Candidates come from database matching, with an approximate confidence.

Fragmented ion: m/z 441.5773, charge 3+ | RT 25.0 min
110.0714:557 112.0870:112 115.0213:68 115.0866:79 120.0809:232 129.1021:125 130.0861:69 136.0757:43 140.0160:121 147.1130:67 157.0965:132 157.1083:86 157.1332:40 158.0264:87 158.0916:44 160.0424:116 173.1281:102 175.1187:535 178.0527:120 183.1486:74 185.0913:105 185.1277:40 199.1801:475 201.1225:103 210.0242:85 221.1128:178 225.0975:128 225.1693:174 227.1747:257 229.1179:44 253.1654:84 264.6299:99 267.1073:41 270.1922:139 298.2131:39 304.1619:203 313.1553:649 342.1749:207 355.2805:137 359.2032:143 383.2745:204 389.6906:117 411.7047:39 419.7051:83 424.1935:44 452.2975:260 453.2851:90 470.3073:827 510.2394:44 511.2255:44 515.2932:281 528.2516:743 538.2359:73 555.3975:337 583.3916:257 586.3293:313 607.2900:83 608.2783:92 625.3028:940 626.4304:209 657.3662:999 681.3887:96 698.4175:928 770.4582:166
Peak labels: 175.1187 (y1), 304.1619 (y2), 221.1128 (y3++), 528.2516 (y4), 264.6299 (y4++), 625.3028 (y5), 313.1553 (y5++), 270.1922 (b2), 383.2745 (b3), 470.3073 (b4), 583.3916 (b5), 698.4175 (b6), 157.1083 (y1-H2O), 158.0916 (y1-NH3), 424.1935 (y3-NH3), 510.2394 (y4-H2O), 511.2255 (y4-NH3), 607.2900 (y5-H2O), 608.2783 (y5-NH3), 253.1654 (b2-NH3), 452.2975 (b4-H2O), 453.2851 (b4-NH3), 681.3887 (b6-NH3), 355.2805 (a3), 555.3975 (a5), 157.0965 (internal-PS-CO), 173.1281 (internal-LS-CO), 185.0913 (internal-PS), 199.1801 (internal-LL-CO), 201.1225 (internal-LS), 225.0975 (internal-SH), 227.1747 (internal-LL), 229.1179 (internal-LD), 267.1073 (internal-HE), 110.0714 (imm H), 112.0870 (imm R-NH3)
Plausible peptides:
#1 RLLSLDPSHER: 99%
Chemical formula: C56H95N19O18
Theoretical neutral mass: 1321.7102 Da
Bond coverage: 9 of 10
Precursor neutral mass: 1321.710 Da
Order not fixed by the main ion series: R1-L2

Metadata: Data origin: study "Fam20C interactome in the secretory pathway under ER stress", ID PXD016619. This sample is of Homo sapiens origin. Recorded for this sample: strain: HepG2; material: cells; genotype: FLAG-tagged Fam20C overexpression; extract: anti-FLAG immunoprecipitation, in-gel digest. The proteins underwent trypsin digestion. Instrument: Q Exactive, HCD.